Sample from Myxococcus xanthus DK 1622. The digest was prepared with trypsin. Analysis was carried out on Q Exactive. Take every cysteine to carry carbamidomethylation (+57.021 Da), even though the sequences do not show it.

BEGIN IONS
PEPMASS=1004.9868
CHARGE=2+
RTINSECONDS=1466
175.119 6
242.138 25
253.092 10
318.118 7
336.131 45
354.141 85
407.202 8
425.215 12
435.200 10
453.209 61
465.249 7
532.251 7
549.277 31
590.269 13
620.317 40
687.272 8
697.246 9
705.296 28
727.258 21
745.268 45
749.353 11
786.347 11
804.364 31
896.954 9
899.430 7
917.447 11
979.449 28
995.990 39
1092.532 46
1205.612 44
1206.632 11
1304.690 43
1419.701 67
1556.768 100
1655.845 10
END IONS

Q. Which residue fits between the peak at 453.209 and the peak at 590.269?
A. A gap of 137.060 fits histidine (H), residue mass 137.059.

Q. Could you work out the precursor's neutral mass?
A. The m/z less the proton mass (1.00728), all multiplied by 2, is 2007.959 Da.

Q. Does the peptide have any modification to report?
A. No, there is none to report.

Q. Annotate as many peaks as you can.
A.
mz,ion
175.119,y1 +R
549.277,y4 +PNY
620.317,y5 +A
749.353,y6 +E
979.449,y8 +TE
1092.532,y9 +I
1205.612,y10 +I
1304.690,y11 +V
1419.701,y12 +D
1556.768,y13 +H
1655.845,y14 +V
896.954,y15++ +H
354.141,b3 +ESH
453.209,b4 +V
590.269,b5 +H
705.296,b6 +D
804.364,b7 +V
917.447,b8 +I
532.251,y4-NH3
336.131,b3-H2O
435.200,b4-H2O
786.347,b7-H2O
899.430,b8-H2O
425.215,a4
995.990,parent-H2O++
253.092,int(HD)
465.249,int(HDVI)

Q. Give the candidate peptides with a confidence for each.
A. ESHVHDVIITEEAPNYR (prob. 99%)